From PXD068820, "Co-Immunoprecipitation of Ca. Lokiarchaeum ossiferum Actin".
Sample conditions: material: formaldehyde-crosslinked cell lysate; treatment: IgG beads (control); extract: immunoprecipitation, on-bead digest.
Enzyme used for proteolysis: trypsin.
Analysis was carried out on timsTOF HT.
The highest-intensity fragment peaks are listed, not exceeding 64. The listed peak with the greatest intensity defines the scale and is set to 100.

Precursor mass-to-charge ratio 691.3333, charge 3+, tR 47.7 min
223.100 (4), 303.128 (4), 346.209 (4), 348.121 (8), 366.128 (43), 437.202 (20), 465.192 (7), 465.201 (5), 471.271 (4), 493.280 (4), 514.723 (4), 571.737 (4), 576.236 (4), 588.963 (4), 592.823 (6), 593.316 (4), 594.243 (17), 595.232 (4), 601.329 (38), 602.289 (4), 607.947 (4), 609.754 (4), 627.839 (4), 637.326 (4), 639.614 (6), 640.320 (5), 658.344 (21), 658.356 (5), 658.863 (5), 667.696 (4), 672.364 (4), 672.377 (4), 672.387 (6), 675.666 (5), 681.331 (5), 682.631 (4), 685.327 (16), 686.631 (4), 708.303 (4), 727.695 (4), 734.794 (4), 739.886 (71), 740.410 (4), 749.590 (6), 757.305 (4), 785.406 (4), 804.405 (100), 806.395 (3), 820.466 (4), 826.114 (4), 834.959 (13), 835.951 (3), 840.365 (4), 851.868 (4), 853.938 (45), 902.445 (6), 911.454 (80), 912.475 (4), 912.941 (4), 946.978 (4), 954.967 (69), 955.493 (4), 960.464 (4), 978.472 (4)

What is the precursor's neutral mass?
2070.978 Da, i.e. (m/z − 1.00728) × 3.

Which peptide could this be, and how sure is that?
YSDVEYNPERFPGLVMR
Chance of being right: 0.99

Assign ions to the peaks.
672.387 y6; 601.329 y10(2+); 658.356 y11(2+); 739.886 y12(2+); 804.405 y13(2+); 853.938 y14(2+); 911.454 y15(2+); 954.967 y16(2+); 366.128 b3; 465.201 b4; 594.243 b5; 757.305 b6; 592.823 y10-NH3(2+); 902.445 y15-H2O(2+); 348.121 b3-H2O; 576.236 b5-H2O; 437.202 a4; 685.327 precursor-H2O(3+); 658.863 y11(2+) isotope

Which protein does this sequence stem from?
TATA-box-binding protein (tbp, A0ABY6HRB7), residues 35 to 51.

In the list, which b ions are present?
b3, b4, b5 and b6.

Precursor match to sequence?
The calculated m/z comes out at 691.3350, for an error of -2.5 ppm.

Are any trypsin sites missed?
1 found, after R10.